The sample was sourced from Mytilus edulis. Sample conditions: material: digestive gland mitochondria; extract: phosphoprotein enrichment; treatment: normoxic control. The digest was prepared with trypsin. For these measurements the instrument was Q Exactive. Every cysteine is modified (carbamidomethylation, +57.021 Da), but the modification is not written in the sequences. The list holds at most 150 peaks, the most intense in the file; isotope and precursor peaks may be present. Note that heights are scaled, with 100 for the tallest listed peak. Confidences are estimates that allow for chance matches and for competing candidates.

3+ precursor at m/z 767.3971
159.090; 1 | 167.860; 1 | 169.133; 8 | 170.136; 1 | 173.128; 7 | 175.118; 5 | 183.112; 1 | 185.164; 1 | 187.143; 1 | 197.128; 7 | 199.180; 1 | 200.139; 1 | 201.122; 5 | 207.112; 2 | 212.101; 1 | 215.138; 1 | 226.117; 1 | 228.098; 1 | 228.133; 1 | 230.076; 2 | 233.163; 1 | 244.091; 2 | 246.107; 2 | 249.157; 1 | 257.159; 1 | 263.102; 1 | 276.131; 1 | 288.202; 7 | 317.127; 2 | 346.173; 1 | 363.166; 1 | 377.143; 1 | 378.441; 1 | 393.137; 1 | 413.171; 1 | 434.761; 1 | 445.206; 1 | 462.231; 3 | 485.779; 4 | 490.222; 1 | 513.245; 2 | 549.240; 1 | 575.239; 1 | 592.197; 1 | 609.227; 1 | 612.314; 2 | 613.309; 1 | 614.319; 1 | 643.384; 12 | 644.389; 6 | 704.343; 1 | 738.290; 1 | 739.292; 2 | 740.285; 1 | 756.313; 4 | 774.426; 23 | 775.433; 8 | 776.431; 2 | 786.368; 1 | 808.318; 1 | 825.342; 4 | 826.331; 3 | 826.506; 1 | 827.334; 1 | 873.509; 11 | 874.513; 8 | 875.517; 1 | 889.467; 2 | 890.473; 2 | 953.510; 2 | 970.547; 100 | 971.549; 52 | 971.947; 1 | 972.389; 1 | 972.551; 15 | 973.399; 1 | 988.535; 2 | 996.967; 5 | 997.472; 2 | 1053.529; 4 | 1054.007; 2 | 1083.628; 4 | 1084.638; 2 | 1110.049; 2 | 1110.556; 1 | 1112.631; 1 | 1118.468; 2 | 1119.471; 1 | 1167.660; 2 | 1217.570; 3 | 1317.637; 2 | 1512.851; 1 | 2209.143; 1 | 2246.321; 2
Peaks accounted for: 175.118 -> y(1) | 643.384 -> y(6) | 774.426 -> y(7) | 970.547 -> y(9) | 485.779 -> y(9)++ | 1083.628 -> y(10) | 201.122 -> b(2) | 756.313 -> b(6) | 1118.468 -> b(9) | 953.510 -> y(9)-NH3 | 183.112 -> b(2)-H2O | 346.173 -> b(3)-H2O | 575.239 -> b(5)-H2O | 739.292 -> b(6)-NH3 | 825.342 -> b(7)-H2O | 826.331 -> b(7)-NH3 | 972.389 -> b(8)-H2O | 973.399 -> b(8)-NH3 | 173.128 -> a(2) | 169.133 -> internal PV-CO | 197.128 -> internal PV | 200.139 -> internal QV-CO | 228.133 -> internal QV | 230.076 -> internal DN | 276.131 -> internal FQ | 317.127 -> internal MGQ | 363.166 -> internal SFQ | 393.137 -> internal YDN | 462.231 -> internal SFQV | 513.245 -> internal PVMGQ | 612.314 -> internal PVMGQV | 170.136 -> internal PV-CO iso1 | 644.389 -> y(6) iso1 | 775.433 -> y(7) iso1 | 776.431 -> y(7) iso2 | 827.334 -> b(7)-NH3 iso1 | 971.549 -> y(9) iso1 | 972.551 -> y(9) iso2 | 1084.638 -> y(10) iso1 | 1119.471 -> b(9) iso1
Candidate: SLYDNYSFQVIPVMGQVLAR, good
Chemical formula: C105H162N26O30S; Theoretical neutral mass: 2299.1671 Da; Precursor error: +1.0 ppm; Bonds covered: 8 of 19; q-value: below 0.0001; Measured neutral mass: 2299.169 Da; Order taken from the database: S1-L2, Y3-Y6, S7-Q9, P12-V13, G15-A19